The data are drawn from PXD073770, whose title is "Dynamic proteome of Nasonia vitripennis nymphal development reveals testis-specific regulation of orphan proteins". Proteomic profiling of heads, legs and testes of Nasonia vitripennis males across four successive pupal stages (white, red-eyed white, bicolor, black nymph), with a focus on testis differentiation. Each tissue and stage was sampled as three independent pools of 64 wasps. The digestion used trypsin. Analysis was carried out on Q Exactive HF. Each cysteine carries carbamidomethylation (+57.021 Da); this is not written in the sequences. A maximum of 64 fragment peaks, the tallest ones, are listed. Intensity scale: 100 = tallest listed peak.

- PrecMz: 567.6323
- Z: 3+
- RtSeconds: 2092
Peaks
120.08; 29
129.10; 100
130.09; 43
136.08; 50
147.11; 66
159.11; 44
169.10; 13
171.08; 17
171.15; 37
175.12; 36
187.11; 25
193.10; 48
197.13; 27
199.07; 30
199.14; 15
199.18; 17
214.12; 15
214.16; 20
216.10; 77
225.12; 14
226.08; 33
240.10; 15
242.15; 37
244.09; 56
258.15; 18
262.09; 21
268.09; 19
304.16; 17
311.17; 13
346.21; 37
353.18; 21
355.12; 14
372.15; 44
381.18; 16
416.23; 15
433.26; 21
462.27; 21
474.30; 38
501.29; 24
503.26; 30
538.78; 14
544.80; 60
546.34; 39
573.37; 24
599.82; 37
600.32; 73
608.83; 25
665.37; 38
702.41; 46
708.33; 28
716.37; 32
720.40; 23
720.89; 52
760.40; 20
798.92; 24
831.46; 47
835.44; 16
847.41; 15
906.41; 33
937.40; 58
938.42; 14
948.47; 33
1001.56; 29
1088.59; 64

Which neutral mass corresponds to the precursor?
The m/z less the proton mass (1.00728), all multiplied by 3, is 1699.875 Da.

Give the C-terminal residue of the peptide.
K, lysine.

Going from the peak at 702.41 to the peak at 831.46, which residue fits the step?
Measured gap 129.05 versus residue mass 129.04: a match to glutamate (E).

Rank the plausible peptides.
1. NEQLQSGLEEVKAQK (confidence 99%)

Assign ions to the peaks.
147.11 -> y1+; 346.21 -> y3+; 474.30 -> y4+; 573.37 -> y5+; 702.41 -> y6+; 831.46 -> y7+; 416.23 -> y7++; 1001.56 -> y9+; 501.29 -> y9++; 1088.59 -> y10+; 544.80 -> y10++; 608.83 -> y11++; 665.37 -> y12++; 244.09 -> b2+; 372.15 -> b3+; 129.10 -> y1-H2O+; 130.09 -> y1-NH3+; 258.15 -> y2-NH3+; 599.82 -> y11-H2O++; 600.32 -> y11-NH3++; 720.40 -> y13-H2O++; 720.89 -> y13-NH3++; 226.08 -> b2-H2O+; 355.12 -> b3-NH3+; 216.10 -> a2+; 214.16 -> internal QL-CO; 242.15 -> internal QL

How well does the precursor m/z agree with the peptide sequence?
Calculated m/z 567.6320 implies an error of +0.6 ppm.

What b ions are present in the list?
b2 and b3.

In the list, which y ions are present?
y1, y3, y4, y5, y6, y7, y9, y10, y11 and y12.

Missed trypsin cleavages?
The peptide has 1, after K12.